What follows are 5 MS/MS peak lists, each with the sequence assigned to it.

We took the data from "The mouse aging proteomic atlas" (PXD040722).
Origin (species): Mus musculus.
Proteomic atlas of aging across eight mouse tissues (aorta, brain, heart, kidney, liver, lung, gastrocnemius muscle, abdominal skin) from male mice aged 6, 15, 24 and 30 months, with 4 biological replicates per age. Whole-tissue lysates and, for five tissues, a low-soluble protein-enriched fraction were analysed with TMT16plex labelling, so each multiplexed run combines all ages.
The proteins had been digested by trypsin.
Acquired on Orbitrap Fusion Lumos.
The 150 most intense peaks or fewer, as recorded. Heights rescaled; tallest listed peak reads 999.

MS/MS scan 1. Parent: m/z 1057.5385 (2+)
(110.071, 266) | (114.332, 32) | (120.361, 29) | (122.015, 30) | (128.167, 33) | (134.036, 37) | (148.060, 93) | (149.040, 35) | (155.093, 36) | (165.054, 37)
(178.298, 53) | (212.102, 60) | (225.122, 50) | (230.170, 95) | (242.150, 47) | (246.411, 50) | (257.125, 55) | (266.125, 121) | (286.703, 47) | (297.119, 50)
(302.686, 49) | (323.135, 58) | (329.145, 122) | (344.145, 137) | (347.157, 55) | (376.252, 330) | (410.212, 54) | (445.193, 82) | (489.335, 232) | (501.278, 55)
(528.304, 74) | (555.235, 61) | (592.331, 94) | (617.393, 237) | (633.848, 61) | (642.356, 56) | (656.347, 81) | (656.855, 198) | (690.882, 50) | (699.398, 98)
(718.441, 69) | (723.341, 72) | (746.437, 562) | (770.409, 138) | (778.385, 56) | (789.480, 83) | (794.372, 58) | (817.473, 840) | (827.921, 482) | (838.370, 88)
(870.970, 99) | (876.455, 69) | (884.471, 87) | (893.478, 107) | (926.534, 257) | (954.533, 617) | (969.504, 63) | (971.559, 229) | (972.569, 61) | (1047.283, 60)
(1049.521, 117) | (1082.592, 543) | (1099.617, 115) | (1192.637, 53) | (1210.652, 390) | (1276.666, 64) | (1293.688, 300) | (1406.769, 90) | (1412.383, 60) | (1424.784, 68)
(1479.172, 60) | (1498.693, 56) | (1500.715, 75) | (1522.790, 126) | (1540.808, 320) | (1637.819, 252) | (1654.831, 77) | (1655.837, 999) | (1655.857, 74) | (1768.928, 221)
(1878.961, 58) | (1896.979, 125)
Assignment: (+304.21)-ALQEAHQQTLDDLQAE
Reliability: 99%
Marked peaks:
  110.07 Imm-H
  148.06 y1+
  242.15 LQ internal
  257.13 QQ internal
  266.13 HQ internal
  329.15 y3-H2O+
  344.15 LDD internal
  347.16 y3+
  376.25 b1+
  445.19 TLDD internal
  489.34 b2+
  617.39 b3+
  656.35 b9++
  718.44 a4+
  746.44 b4+
  770.41 b11++
  789.48 a5+
  817.47 b5+
  827.92 b12++
  884.47 b13++
  926.53 a6+
  954.53 b6+
  1082.59 b7+
  1192.64 b8-H2O+
  1210.65 b8+
  1293.69 b9-H2O+
  1406.77 b10-H2O+
  1424.78 b10+
  1522.79 b11-NH3+
  1637.82 b12-NH3+
  1654.83 b12+
  1878.96 b14-NH3+

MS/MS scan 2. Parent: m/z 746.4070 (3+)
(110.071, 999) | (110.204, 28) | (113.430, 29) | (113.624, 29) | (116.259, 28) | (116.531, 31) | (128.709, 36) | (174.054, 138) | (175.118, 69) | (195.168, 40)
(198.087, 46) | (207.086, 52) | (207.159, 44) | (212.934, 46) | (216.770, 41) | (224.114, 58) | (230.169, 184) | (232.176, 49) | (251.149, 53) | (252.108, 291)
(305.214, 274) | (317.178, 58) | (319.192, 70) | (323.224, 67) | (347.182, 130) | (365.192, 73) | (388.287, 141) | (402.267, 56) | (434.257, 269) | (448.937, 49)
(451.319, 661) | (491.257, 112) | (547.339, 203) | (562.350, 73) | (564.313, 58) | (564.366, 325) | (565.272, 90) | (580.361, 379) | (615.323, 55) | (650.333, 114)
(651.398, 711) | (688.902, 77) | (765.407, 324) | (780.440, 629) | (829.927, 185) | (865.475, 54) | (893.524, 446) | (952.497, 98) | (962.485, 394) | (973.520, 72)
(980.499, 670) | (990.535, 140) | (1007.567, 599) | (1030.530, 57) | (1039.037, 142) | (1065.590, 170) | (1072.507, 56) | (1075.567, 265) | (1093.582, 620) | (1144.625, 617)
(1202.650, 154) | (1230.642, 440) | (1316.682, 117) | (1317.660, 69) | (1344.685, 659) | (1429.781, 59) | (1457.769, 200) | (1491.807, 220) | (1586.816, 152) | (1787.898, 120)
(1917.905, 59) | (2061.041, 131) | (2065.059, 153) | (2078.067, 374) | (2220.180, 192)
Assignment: (+304.21)-ELW(+31.99)QSIHNLEAEK(+304.21)
Reliability: 90%
Marked peaks:
  110.07 Imm-H
  224.11 HN-CO internal
  251.15 IH internal
  252.11 HN internal
  305.21 intact tag
  365.19 IHN internal
  434.26 b1+
  451.32 y1+
  547.34 b2+
  562.35 y2-H2O+
  580.36 y2+
  651.40 y3+
  765.41 b3+
  780.44 y4+
  893.52 y5+
  962.49 b5-H2O+
  980.50 b5+
  990.54 y6-NH3+
  1007.57 y6+
  1065.59 a6+
  1075.57 b6-H2O+
  1093.58 b6+
  1144.63 y7+
  1202.65 a7+
  1230.64 b7+
  1316.68 a8+
  1344.69 b8+
  1429.78 a9+
  1457.77 b9+
  1586.82 b10+

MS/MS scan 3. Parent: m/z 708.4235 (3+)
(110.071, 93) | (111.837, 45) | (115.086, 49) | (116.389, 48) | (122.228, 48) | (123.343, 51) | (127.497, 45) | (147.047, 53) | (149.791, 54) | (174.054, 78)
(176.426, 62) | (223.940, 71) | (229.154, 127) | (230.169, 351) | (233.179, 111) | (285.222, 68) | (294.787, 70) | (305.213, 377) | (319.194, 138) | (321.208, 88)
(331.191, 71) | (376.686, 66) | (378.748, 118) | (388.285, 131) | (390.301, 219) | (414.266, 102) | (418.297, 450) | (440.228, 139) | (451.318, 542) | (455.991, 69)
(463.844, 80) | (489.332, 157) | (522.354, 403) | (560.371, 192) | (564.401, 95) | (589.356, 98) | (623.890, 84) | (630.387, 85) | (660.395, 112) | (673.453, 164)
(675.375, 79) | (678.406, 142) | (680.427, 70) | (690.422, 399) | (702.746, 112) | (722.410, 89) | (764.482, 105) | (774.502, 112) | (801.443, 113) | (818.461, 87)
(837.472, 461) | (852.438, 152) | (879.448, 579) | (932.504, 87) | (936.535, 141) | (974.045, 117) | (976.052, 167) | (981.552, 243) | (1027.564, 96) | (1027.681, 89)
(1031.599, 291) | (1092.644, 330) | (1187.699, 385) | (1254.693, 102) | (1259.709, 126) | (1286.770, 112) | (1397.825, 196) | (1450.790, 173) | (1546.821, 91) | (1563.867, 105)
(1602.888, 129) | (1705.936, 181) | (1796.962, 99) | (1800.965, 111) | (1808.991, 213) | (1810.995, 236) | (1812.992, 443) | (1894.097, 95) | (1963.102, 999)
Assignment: (+304.21)-LAALTAADRVPW(+31.99)AK(+304.21)
Reliability: 90%
Marked peaks:
  305.21 intact tag
  390.30 a1+
  418.30 b1+
  451.32 y1+
  489.33 b2+
  522.35 y2+
  560.37 b3+
  673.45 b4+
  675.38 y9++
  702.75 p-NH3+++
  722.41 y3-H2O+
  774.50 b5+
  801.44 b12++
  837.47 y4+
  936.54 y5+
  1031.60 b8+
  1092.64 y6+
  1187.70 b9+
  1286.77 b10+
  1450.79 y10+
  1563.87 y11+
  1705.94 y13+

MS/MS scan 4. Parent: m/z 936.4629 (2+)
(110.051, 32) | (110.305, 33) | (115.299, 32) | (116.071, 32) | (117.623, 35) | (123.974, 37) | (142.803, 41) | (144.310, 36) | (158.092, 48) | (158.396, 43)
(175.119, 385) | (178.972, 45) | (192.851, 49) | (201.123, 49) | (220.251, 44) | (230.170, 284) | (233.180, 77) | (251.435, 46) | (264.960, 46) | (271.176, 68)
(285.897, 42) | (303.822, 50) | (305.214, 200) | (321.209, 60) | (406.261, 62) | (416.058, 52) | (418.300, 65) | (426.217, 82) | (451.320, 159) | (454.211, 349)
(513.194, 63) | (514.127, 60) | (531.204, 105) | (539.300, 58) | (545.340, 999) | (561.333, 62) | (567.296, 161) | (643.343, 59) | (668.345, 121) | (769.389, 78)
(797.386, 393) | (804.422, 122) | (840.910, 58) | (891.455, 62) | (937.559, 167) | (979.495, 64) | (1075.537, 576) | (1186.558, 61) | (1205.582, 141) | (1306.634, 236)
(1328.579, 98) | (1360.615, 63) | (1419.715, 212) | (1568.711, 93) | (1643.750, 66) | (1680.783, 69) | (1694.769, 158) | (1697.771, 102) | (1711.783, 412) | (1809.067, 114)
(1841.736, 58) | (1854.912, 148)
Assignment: [+304.2071]-C[+45.9877]LTEPSSGSDVASIR
Reliability: 90%
Marked peaks:
  158.09 y1-NH3+
  175.12 y1+
  201.12 SI internal
  271.18 y2-NH3+
  305.21 intact tag
  426.22 a1+
  454.21 b1+
  531.20 PSSGSD internal
  539.30 a2+
  545.34 y5+
  567.30 b2+
  643.34 y6-NH3+
  668.35 b3+
  769.39 a4+
  797.39 b4+
  804.42 y8+
  891.46 y9+
  1075.54 y11+

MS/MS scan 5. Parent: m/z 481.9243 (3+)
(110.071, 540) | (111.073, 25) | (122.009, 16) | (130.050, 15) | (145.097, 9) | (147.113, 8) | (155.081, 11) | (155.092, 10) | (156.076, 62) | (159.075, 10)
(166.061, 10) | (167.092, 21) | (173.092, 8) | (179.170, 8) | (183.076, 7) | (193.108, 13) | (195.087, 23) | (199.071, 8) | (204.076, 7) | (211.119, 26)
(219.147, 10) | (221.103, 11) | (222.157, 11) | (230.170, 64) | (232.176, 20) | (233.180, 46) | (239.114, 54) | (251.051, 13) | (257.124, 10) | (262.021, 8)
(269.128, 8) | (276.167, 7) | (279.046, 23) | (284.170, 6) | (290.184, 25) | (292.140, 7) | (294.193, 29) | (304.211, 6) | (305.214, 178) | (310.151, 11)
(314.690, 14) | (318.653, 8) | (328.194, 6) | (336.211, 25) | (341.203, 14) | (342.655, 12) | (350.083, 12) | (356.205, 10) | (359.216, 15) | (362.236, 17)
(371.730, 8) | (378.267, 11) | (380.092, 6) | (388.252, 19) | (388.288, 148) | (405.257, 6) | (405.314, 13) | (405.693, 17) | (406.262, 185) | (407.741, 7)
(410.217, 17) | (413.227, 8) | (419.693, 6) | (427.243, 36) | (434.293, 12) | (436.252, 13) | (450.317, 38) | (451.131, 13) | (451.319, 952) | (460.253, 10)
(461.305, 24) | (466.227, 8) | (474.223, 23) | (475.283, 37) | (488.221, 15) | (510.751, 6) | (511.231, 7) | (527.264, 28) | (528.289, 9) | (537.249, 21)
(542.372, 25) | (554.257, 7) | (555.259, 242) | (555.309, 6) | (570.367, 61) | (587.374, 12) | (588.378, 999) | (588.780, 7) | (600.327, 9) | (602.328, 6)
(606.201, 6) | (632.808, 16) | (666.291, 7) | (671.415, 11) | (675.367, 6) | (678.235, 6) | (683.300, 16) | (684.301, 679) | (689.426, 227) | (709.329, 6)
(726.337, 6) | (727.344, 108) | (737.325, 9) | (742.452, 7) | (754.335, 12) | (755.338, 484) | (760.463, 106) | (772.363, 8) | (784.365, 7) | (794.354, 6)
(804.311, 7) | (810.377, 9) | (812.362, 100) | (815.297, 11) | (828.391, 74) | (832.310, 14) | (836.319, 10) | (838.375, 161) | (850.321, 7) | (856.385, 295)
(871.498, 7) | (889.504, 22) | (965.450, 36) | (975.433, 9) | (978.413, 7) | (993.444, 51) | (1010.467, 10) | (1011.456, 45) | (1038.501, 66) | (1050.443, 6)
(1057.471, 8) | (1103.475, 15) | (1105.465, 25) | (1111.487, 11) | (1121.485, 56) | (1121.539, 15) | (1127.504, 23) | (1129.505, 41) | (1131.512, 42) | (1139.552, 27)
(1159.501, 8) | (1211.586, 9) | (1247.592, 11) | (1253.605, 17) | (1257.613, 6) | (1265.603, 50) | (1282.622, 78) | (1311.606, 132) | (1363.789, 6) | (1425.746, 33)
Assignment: [+304.2071]-TC[+45.9877]EATHK[+304.2071]
Reliability: 90%
Marked peaks:
  110.07 Imm-H
  111.07 Imm-H isotope
  145.10 AT-CO internal
  155.08 AT-H2O internal
  173.09 AT internal
  211.12 TH-CO internal
  221.10 TH-H2O internal
  239.11 TH internal
  251.05 C[+45.9877]E-CO internal
  279.05 C[+45.9877]E internal
  292.14 ATH-H2O internal
  305.21 intact tag
  310.15 ATH internal
  336.21 y3-H2O++
  350.08 C[+45.9877]EA internal
  371.73 y4-H2O++
  378.27 a1+
  406.26 b1+
  434.29 y1-NH3+
  436.25 y5-H2O++
  451.13 C[+45.9877]EAT internal
  451.32 y1+
  488.22 b6-H2O++
  510.75 y6-H2O++
  527.26 a2+
  537.25 b2-H2O+
  555.26 b2+
  570.37 y2-H2O+
  588.38 y2+
  666.29 b3-H2O+
  671.42 y3-H2O+
  684.30 b3+
  689.43 y3+
  727.34 a4+
  737.33 b4-H2O+
  742.45 y4-H2O+
  755.34 b4+
  760.46 y4+
  828.39 a5+
  838.38 b5-H2O+
  856.39 b5+
  871.50 y5-H2O+
  889.50 y5+
  965.45 a6+
  975.43 b6-H2O+
  993.44 b6+
  1038.50 y6+